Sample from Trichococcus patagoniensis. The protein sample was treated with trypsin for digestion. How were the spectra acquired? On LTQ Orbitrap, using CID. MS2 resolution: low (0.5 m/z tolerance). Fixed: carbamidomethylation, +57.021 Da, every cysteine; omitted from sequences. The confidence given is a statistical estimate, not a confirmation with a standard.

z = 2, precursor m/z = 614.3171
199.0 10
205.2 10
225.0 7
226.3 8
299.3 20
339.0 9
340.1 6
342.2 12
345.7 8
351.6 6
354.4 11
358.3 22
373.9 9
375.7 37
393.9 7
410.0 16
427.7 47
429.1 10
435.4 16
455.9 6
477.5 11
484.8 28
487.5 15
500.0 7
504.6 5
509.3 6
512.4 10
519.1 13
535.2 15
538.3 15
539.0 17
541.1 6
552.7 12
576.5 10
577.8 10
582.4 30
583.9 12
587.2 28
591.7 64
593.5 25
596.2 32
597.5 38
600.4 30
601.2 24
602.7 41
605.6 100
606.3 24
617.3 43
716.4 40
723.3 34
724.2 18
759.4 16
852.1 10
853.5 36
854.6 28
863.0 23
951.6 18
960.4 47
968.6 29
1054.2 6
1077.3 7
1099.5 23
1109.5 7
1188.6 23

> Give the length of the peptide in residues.
10 residues long.

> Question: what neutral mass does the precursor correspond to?
1226.620 Da, i.e. (m/z − 1.00728) × 2.

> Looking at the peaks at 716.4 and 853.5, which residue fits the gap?
The gap equals 137.1 and corresponds to histidine (H), which has a residue mass of 137.1.

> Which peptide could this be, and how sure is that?
KMDHVLQSNR
How sure: 99%

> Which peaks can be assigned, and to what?
y7++ = 427.7 | y8++ = 484.8 | precursor-H2O++ = 605.6 | y5 = 617.3 | y6 = 716.4 | y7 = 853.5 | y9 = 1099.5

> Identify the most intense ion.
m/z 605.6, ion precursor-H2O++, the whole peptide after loss of water.